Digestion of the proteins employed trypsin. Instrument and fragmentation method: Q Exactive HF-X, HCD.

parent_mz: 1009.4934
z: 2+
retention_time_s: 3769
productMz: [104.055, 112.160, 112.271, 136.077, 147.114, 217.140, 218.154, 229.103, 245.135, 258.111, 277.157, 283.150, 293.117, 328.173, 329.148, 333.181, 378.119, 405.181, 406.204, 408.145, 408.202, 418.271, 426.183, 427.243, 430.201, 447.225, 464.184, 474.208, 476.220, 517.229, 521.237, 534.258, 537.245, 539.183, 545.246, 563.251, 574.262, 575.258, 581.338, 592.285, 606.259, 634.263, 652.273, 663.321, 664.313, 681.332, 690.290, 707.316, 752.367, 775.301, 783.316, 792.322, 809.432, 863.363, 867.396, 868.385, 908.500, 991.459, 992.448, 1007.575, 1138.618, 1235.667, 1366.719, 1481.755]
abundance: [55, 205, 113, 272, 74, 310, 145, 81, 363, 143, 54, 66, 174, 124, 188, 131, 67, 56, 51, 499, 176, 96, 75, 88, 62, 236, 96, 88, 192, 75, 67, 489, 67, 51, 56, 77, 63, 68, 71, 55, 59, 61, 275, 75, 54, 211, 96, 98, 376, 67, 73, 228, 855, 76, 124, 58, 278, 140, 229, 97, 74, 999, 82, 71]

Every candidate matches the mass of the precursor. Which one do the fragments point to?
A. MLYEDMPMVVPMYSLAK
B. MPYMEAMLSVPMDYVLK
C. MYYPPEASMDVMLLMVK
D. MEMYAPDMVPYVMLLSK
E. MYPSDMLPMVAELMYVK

Result: A, MLYEDMPMVVPMYSLAK. b and y ions with a match: 15 for A, 3 for B, 2 for C, 1 for D and 1 for E.

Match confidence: 99%
Labelled peaks:
104.055: imm. M
136.077: imm. Y
147.114: y1
217.140: a2
218.154: y2
229.103: MP internal
245.135: b2
277.157: LY internal
293.117: YE internal
328.173: PMV internal
406.204: LYE internal
408.145: YED internal
408.202: b3
418.271: y4
427.243: PMVV internal
537.245: b4
581.338: y5
592.285: PMYSL internal
634.263: b5-H2O
652.273: b5
783.316: b6
809.432: y7
908.500: y8
1007.575: y9
1138.618: y10
1235.667: y11
1366.719: y12
1481.755: y13